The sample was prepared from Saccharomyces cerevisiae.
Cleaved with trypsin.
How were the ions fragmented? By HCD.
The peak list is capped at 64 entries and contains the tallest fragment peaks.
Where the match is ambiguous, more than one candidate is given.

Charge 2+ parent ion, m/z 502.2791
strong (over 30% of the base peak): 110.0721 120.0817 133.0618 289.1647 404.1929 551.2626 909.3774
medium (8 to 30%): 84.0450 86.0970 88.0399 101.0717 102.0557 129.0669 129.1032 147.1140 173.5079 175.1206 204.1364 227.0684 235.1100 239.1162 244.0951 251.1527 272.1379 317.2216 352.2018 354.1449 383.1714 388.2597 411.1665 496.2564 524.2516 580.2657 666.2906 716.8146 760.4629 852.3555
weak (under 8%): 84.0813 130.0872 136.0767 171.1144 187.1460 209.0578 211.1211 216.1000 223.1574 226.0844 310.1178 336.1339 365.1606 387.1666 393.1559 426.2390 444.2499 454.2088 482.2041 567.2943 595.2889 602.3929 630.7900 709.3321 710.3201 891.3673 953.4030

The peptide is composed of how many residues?
10 residues.

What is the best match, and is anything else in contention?
1. DQGTTIAIGK, secure

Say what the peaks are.
147.11: y1 | 204.14: y2 | 317.22: y3 | 388.26: y4 | 602.39: y6 | 760.46: y8 | 244.10: b2 | 129.10: y1-H2O | 130.09: y1-NH3 | 226.08: b2-H2O | 227.07: b2-NH3 | 88.04: a1 | 216.10: a2 | 84.05: Imm-Q-NH3 | 84.08: Imm-K-NH3 | 86.10: Imm-L/I | 101.07: Imm-Q

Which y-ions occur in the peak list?
y1, y2, y3, y4, y6 and y8.

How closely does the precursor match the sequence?
By calculation the m/z is 502.2746, which means an error of +9.0 ppm.

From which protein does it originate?
Eukaryotic peptide chain release factor GTP-binding subunit (SUP35, P05453), residues 670 to 679.

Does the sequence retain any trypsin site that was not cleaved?
Zero missed sites.